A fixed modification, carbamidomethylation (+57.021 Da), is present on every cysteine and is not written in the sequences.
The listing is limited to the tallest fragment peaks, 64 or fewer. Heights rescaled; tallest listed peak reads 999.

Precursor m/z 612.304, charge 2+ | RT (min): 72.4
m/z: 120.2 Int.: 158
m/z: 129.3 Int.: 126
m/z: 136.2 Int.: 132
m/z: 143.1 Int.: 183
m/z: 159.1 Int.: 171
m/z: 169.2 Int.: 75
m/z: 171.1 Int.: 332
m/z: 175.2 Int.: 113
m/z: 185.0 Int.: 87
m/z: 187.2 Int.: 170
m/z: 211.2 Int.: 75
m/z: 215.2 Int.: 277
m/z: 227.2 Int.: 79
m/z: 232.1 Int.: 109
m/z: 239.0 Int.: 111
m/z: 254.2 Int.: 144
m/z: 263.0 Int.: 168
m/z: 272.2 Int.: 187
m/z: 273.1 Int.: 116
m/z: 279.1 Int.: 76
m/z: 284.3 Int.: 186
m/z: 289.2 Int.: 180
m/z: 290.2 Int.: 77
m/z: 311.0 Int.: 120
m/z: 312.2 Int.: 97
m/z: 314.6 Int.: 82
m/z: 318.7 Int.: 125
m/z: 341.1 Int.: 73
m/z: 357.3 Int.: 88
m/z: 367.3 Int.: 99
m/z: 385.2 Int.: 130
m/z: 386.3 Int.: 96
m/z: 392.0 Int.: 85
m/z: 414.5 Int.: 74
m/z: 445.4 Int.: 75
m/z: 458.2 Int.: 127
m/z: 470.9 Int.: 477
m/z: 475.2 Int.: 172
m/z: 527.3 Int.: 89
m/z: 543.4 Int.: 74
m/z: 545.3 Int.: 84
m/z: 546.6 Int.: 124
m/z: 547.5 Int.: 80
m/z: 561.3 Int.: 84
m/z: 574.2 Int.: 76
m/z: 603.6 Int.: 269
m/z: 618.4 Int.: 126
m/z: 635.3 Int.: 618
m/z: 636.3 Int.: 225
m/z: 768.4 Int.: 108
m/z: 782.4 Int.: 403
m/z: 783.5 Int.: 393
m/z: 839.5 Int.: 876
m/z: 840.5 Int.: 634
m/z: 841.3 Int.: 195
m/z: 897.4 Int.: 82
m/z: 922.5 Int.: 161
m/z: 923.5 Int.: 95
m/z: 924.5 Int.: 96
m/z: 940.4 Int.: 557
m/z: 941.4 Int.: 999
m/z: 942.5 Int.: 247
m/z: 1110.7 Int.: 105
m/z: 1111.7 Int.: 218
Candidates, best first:
- LGITGFCWGGR [firm, 99%]
PTMs: only the fixed ones
Formula: C55H82N16O14S
Calculated mass: 1222.5917 Da
Matched intensity: 53%
Bond coverage: 10 of 10
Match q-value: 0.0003
Marked peaks: y1 (175.2), y2 (232.1), y3 (289.2), y4 (475.2), y5 (635.3), y6 (782.4), y6(2+) (392.0), y7 (839.5), y8 (940.4), y8(2+) (470.9), y9(2+) (527.3), y10 (1110.7), b2 (171.1), b3 (284.3), b4 (385.2), y2-NH3 (215.2), y3-NH3 (272.2), y4-NH3 (458.2), y8-H2O (922.5), b4-H2O (367.3), a2 (143.1), a4 (357.3), parent-H2O(2+) (603.6), immonium F (120.2), immonium W (159.1), y5 M+1 (636.3), y8-H2O M+1 (923.5)

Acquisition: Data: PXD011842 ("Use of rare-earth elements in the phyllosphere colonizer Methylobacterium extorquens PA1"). The sample was sourced from Methylorubrum extorquens PA1. Experimental condition: strain: PA1; material: bacterial cells. Protease: trypsin. Setup: Orbitrap Fusion, HCD. Expect fragment mass errors of up to 0.5 m/z.